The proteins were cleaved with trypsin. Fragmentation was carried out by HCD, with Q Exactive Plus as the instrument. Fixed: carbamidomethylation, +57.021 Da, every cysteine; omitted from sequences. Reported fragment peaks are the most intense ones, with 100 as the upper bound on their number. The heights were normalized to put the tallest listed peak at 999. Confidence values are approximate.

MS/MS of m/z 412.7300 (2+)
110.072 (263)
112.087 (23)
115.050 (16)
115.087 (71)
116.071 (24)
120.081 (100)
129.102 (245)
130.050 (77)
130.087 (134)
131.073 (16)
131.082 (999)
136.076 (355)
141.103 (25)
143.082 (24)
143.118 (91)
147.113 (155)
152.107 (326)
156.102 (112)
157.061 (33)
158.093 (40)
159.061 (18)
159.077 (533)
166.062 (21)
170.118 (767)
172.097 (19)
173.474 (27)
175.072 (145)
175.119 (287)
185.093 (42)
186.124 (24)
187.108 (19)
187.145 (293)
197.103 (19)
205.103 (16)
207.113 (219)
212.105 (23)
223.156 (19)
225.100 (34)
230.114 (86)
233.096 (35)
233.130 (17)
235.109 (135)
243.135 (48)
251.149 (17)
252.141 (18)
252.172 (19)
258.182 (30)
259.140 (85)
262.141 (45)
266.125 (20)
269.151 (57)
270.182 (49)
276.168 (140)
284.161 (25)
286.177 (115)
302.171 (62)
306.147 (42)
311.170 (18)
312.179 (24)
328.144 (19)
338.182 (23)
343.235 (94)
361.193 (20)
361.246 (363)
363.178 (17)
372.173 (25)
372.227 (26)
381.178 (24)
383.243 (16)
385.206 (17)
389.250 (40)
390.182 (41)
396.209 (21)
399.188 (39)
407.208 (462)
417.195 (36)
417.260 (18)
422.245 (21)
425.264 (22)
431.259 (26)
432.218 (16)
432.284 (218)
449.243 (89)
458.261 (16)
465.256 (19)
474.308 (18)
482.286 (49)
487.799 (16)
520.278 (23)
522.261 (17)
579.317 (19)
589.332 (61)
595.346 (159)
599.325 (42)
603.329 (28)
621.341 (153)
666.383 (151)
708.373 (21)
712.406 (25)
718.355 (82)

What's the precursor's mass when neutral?
Multiplying (m/z − 1.00728) by 2 gives a neutral mass of 823.445 Da.

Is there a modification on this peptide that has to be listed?
Modified: yes (hydroxyisobutyrylation on K6).

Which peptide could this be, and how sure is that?
SAAYAK[hydroxyisobutyryl]K, strong

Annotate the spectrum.
a2 = 131.08; b2 = 159.08; y2 = 361.25; imm(Y) = 136.08; y1-H2O = 129.10; y3 = 432.28; y4 = 595.35; y1 = 147.11; y5 = 666.38; y1-NH3 = 130.09; y2-H2O = 343.24; internal YAK[hydroxyisobutyryl] = 449.24; b3 = 230.11; internal AAY = 306.15; internal AYAK[hydroxyisobutyryl] = 520.28; b3-H2O = 212.11